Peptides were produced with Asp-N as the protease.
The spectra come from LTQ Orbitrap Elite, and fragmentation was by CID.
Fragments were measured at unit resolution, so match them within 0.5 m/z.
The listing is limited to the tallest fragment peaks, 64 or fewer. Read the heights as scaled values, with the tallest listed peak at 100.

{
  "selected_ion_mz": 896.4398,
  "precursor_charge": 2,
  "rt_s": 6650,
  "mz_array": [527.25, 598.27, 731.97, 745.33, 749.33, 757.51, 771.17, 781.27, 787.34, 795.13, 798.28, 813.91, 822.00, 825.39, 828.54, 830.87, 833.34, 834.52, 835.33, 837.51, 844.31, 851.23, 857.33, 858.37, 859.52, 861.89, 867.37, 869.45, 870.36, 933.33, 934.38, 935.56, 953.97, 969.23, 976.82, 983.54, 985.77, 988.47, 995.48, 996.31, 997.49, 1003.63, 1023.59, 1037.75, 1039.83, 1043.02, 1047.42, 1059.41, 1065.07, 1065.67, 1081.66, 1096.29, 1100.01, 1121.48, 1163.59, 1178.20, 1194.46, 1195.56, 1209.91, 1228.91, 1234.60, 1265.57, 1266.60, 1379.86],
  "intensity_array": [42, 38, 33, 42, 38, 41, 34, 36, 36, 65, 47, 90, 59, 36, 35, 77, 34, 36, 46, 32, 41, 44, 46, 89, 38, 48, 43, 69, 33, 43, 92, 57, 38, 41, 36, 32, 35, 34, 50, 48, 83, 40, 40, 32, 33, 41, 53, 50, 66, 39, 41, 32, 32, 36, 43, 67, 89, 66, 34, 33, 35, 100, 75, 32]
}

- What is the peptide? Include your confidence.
  * DLGQIAFIHPAAAM(+15.99)SFS: near certain, 99%

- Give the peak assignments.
  527.25 = b5, 598.27 = b6, 745.33 = b7, 858.37 = b8, 859.52 = b8 isotope, 934.38 = y9, 935.56 = y9 isotope, 995.48 = b9, 1047.42 = y10, 1163.59 = b11, 1194.46 = y11, 1195.56 = y11 isotope, 1234.60 = b12, 1265.57 = y12, 1266.60 = y12 isotope

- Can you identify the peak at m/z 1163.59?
  m/z 1163.59: b11, the first 11 residues (DLGQIAFIHPA), charge 1+.